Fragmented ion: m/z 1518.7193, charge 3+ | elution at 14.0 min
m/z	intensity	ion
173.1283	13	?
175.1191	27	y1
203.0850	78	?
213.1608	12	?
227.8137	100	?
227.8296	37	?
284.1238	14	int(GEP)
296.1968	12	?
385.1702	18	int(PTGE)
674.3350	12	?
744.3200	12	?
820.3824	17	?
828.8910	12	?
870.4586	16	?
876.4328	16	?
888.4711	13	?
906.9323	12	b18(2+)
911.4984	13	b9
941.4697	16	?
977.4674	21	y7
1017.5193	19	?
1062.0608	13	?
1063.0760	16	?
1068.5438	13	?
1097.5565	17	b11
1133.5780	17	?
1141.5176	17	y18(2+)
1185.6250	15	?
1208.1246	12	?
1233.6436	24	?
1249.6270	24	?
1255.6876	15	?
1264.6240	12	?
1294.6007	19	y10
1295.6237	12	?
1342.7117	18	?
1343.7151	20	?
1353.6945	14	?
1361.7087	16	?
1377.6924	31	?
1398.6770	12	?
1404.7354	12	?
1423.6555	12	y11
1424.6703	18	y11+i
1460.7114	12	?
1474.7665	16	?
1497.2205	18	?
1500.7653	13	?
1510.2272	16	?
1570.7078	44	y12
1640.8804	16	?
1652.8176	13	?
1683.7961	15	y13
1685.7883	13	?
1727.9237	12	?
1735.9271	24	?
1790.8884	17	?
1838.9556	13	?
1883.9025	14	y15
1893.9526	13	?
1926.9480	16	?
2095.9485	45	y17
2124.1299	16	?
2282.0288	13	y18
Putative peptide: GVPTGELTRGEPTEETGTIVTFWPDAEIFETTDFSYEYLR [fairly confident]
PTMs: none
Formula: C206H301N47O70
Precursor mass error: -1.7 ppm
Share of listed intensity explained: 26%
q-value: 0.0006
Order taken from the database: G1-R9, G10-E11, P12-T18, I19-F22, P24-D25, A26-E27, T31-D33, F34-L39

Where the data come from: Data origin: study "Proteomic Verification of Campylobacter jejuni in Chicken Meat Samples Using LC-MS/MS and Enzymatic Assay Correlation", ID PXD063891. Bacterial colonies isolated from retail chicken meat, screened with a chromogenic hippuricase assay for Campylobacter jejuni, were analysed by shotgun proteomics to verify species identity. Isolates with both positive and negative enzymatic results were included. Sample conditions: material: bacterial colonies isolated from retail chicken meat; medium: selective agar, microaerobic, 37 °C; extract: whole-cell lysate, in-gel trypsin digest. Digested with trypsin. Measured on Orbitrap Exploris 240.